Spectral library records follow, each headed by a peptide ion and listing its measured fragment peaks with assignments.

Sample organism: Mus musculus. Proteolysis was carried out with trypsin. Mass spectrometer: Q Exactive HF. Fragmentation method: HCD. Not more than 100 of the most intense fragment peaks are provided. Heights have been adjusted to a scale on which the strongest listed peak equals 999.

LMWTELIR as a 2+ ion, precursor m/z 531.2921
120.0811	971	?
124.1125	77	?
129.1026	169	?
130.0503	93	?
130.0653	210	?
130.0863	41	?
131.1180	27	?
132.0809	93	?
136.0759	238	?
141.1025	131	?
143.1179	80	?
147.0769	59	?
147.1131	46	?
155.0816	42	?
157.0972	37	?
158.0922	52	y1-NH3
159.0917	524	immonium W
166.0864	365	?
169.0974	150	?
169.1337	999	?
170.0600	72	?
171.0769	27	?
171.1127	47	?
173.0920	87	?
173.1286	45	?
175.1190	318	y1
183.1130	30	?
183.1497	41	?
185.0923	72	?
185.1651	360	?
187.0872	36	?
187.1443	48	?
188.0711	160	?
189.0712	29	?
197.1287	72	?
199.1806	61	?
200.1388	27	?
201.0871	131	?
201.1232	81	?
205.0973	332	?
207.1130	59	?
213.0864	58	?
213.1599	490	?
215.1390	80	?
217.1369	518	a2
219.1498	27	?
226.1192	38	?
226.1546	68	?
227.1020	81	?
227.1759	37	?
228.1356	32	?
229.1182	41	?
231.1157	95	?
233.1655	42	?
235.1080	31	?
240.0982	32	?
241.0810	35	?
242.1506	47	?
243.1340	75	?
244.1308	27	?
245.1321	100	b2
249.1599	31	?
257.1244	47	?
258.1079	36	?
258.1453	43	?
261.1597	32	?
268.1658	120	?
271.1762	65	y2-NH3
277.1184	193	?
288.2034	87	y2
290.1336	41	?
296.1251	36	?
298.1402	47	?
311.2082	29	?
314.1347	125	?
318.1815	404	?
326.2445	38	?
339.2006	57	?
340.1844	72	?
344.1797	38	int(TEL)
376.1507	37	?
384.2607	32	y3-NH3
391.7143	31	?
392.1711	31	?
400.7188	38	y6-NH3(2+)
401.2873	122	y3
427.2184	55	?
449.6858	75	?
451.2667	41	?
595.3096	63	?
631.3782	382	y5
694.3735	39	?
759.3608	57	?
799.4470	53	y6-H2O
817.4567	637	y6
892.4342	27	?
929.4805	34	?
948.5012	76	y7
962.5341	39	?
963.4948	42	?
Confidence in the match: confident, 99%

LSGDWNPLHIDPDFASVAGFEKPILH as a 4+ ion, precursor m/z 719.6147
120.0811	788	immonium F
125.1077	138	?
128.1068	54	?
129.1025	229	?
130.0652	108	?
132.0806	51	?
136.0757	112	?
143.1180	45	int(VA-CO)
147.1127	65	?
150.0582	47	?
155.1181	103	?
156.0769	999	y1
159.0776	41	int(AS)
159.0917	536	immonium W
159.1118	101	int(SV-CO)
166.0865	44	?
171.1124	67	int(VA)
173.1286	706	a2
183.1132	78	b2-H2O
183.1492	118	int(PL-CO)
187.1076	55	int(SV)
187.1442	58	?
199.1805	49	int(IL-CO)
201.1234	591	b2
207.1125	44	?
211.1438	125	int(PL)
213.0871	218	int(DP)
215.1391	50	?
217.1346	71	?
227.1758	42	int(IL)
229.1183	39	int(ID)
230.1144	51	?
235.1075	48	?
240.1342	204	b3-H2O
244.0930	48	?
251.1506	114	y2-H2O
255.1497	39	?
258.1446	80	b3
260.0876	97	int(SGD)
269.1606	222	y2
272.1762	97	?
284.1027	99	?
288.1346	69	?
301.1288	85	int(WN)
314.2066	106	?
319.1397	46	?
324.2282	113	int(PIL)
328.1145	50	int(DPD)
348.2016	64	int(PLH)
360.1550	81	int(PDF)
366.1785	107	int(HID)
371.2332	48	?
373.1721	86	b4
405.1767	40	int(AGFE)
418.1715	43	?
431.1920	70	int(PDFA)
442.2567	50	y7(2+)
452.3237	121	int(KPIL)
461.2904	60	y4-H2O
462.2354	40	int(GFEK)
470.7662	88	y8(2+)
479.2983	460	y4
500.2152	50	?
506.2845	145	y9(2+)
533.2707	42	?
555.8173	39	y10(2+)
576.3167	160	int(PLHID)
607.3947	126	y5
704.3190	42	?
731.3448	45	?
736.4380	72	y6
743.4084	46	?
747.8369	41	?
774.3499	53	?
783.3557	43	?
785.4571	145	?
788.3964	70	?
803.4484	46	?
814.9274	49	?
818.3721	43	?
840.3746	52	?
856.4918	131	?
876.4308	52	?
883.5140	97	?
885.4526	43	?
905.4376	48	?
907.4198	41	?
940.5249	326	y8
997.5047	42	?
1011.5623	309	y9
1014.5261	125	?
1018.5266	42	?
1048.4817	56	?
1055.5583	39	?
1075.5238	53	?
1110.6315	53	y10
1135.5051	78	?
1136.5319	44	?
1197.6694	69	y11
1268.6973	45	y12
Confidence in the match: confident, 99%